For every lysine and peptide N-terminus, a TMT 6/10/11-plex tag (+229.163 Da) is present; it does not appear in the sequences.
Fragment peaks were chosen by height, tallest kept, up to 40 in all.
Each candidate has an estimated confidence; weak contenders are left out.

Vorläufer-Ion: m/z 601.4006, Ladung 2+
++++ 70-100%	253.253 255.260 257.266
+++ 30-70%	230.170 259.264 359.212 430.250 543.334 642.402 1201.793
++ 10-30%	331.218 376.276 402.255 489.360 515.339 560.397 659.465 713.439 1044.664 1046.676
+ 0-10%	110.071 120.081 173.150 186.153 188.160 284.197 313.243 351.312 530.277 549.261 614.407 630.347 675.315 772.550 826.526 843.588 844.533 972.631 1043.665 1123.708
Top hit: EAIVALK (prob. 0.98)
PTMs: only the fixed ones
Molecular formula: C50[13C]8H102N10[15N]2O14
Precursor mass error: +1.6 ppm
Explained intensity: 54%
Bonds covered: 6 of 6
Assignments: 230.17 (intact tag); 284.20 (int AIV); 331.22 (a(1)+); 359.21 (b(1)+); 376.28 (y(1)+); 402.26 (a(2)+); 430.25 (b(2)+); 489.36 (y(2)+); 515.34 (a(3)+); 543.33 (b(3)+); 560.40 (y(3)+); 614.41 (a(4)+); 642.40 (b(4)+); 659.47 (y(4)+); 713.44 (b(5)+); 772.55 (y(5)+); 826.53 (b(6)+); 843.59 (y(6)+); 1201.79 (prec+)

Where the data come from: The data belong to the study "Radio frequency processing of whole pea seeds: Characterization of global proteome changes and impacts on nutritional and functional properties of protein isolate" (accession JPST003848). The sample comes from Lathyrus oleraceus subsp. oleraceus. The sample: material: seed protein isolate. enzyme=trypsin. For these measurements the instrument was Q Exactive.